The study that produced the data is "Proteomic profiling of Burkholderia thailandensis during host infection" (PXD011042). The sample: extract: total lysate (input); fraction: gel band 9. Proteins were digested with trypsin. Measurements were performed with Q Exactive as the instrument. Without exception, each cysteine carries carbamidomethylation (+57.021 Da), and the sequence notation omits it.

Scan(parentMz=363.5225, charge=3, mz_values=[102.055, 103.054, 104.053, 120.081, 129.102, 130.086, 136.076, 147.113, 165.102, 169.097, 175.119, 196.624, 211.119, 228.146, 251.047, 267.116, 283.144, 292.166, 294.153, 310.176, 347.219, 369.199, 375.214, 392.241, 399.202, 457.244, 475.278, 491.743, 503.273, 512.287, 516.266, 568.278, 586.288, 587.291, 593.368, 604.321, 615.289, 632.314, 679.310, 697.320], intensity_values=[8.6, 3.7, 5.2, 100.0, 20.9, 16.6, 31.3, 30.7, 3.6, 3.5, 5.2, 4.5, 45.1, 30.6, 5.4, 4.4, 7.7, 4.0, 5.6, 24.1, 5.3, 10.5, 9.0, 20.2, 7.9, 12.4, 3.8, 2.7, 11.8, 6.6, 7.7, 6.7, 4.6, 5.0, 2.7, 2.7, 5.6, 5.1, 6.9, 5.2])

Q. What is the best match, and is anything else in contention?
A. ARFQEFYK, probability 99%

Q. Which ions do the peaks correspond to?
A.
m/z 120.081: imm F
m/z 211.119: b2-17
m/z 136.076: imm Y
m/z 147.113: y1
m/z 228.146: b2
m/z 310.176: y2
m/z 129.102: y1-18
m/z 130.086: y1-17
m/z 457.244: y3
m/z 503.273: b4
m/z 375.214: b3
m/z 102.055: imm E
m/z 568.278: y4-18
m/z 615.289: b5-17
m/z 347.219: a3
m/z 697.320: y5-17
m/z 632.314: b5
m/z 586.288: y4
m/z 292.166: y2-18
m/z 475.278: a4
m/z 604.321: a5

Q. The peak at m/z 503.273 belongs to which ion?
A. It is b4 at m/z 503.273: the first 4 residues (ARFQ), charge 1+.

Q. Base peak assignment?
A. mz=120.081; ion=imm F; description=the immonium ion of phenylalanine

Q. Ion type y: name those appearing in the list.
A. y1, y2, y3 and y4.